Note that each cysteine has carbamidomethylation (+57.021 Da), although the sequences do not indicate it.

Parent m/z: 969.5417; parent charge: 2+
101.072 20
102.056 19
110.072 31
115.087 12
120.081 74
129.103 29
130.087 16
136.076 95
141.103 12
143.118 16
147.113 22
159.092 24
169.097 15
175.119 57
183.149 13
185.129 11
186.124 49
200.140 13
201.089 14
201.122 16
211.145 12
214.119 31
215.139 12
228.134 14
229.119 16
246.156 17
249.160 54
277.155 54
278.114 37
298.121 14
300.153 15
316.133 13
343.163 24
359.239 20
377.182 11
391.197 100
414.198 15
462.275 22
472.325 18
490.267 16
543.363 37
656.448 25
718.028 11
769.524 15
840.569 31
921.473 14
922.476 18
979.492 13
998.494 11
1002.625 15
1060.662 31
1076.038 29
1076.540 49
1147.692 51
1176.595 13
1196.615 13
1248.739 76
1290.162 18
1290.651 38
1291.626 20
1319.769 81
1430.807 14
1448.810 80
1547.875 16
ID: no confident match
Neutral mass: 1937.069 Da

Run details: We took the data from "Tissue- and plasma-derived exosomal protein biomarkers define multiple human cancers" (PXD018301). The study covers Homo sapiens and Mus musculus. Sample details: strain: 4T1 (breast cancer cell line); material: exosomes from cell culture supernatant; extract: sequential ultracentrifugation, tryptic digest. Proteins were subjected to digestion with trypsin. Acquired with HCD fragmentation.